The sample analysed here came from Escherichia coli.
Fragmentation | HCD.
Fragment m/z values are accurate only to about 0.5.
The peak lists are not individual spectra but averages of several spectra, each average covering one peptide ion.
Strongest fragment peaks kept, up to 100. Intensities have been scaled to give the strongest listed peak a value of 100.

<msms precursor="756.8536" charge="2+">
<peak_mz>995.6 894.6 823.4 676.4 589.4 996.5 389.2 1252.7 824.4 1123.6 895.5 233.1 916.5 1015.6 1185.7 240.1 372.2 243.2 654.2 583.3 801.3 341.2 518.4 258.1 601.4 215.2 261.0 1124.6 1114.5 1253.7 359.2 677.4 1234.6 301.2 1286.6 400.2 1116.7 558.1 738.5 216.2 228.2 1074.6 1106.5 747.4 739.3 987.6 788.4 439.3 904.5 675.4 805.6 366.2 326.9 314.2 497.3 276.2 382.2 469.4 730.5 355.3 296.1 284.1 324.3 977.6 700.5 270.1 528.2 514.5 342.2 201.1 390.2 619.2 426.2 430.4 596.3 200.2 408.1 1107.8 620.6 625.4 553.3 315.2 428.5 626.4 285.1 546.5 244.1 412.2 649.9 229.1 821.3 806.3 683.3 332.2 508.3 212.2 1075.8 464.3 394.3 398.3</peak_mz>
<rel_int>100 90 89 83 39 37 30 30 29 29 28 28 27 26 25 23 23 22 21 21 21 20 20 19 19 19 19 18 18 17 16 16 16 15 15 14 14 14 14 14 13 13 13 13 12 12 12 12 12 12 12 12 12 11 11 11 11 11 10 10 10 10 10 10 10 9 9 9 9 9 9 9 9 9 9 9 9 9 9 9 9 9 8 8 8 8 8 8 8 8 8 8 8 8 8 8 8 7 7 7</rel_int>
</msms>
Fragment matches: 276.2 (y2 +TR), 389.2 (y3 +L), 518.4 (y4 +E), 589.4 (y5 +A), 676.4 (y6 +S), 823.4 (y7 +F), 412.2 (y7 2+), 894.6 (y8 +A), 995.6 (y9 +T), 1123.6 (y10 +Q), 1252.7 (y11 +E), 261.0 (b2 +EM), 390.2 (b3 +E), 619.2 (b5 +QT), 806.3 (y7-NH3), 1234.6 (y11-H2O), 243.2 (b2-H2O), 601.4 (b5-H2O), 1106.5 (b10-H2O), 233.1 (a2), 372.2 (y3-NH3 or b3-H2O), 677.4 (y6 iso1), 824.4 (y7 iso1), 895.5 (y8 iso1), 996.5 (y9 iso1), 1124.6 (y10 iso1), 1253.7 (y11 iso1)
Best match: EMEQTAFSAELTR (prob. 99%)
Modified residues: none | Chemical formula: C63H101N17O24S | Explained intensity: 49% | Order taken from the database: E1-M2, T12-R13